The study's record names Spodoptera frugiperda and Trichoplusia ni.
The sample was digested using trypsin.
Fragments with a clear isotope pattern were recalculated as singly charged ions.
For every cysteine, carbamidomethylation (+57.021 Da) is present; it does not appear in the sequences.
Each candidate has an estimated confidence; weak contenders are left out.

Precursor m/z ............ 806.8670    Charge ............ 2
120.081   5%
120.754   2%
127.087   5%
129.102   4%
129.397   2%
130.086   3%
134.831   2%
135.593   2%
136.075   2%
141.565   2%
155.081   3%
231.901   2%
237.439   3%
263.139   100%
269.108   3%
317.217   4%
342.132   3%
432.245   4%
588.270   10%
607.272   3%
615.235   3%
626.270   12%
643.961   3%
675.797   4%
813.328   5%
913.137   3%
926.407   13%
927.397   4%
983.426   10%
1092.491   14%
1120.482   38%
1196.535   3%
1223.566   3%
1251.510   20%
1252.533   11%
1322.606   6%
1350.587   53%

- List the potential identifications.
  GPSSESMHIGHMVPF - firm

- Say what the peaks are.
  263.14,y2
1350.59,b13
1120.48,b11
1251.51,b12
1092.49,a11
926.41,b9
626.27,b12^2
983.43,b10
1322.61,a13
127.09,a2
813.33,b8
120.08,imm F
675.80,b13^2
269.11,MH internal
155.08,b2

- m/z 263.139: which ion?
  The peak at m/z 263.139 belongs to y2, i.e. the last 2 residues (PF), charge 1+.

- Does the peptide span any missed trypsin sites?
  The peptide contains none.

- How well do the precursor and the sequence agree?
  Error +1.3 ppm vs. calculated m/z 806.8660.

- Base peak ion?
  At m/z 263.139: y2, corresponding to the last 2 residues (PF), charge 1+.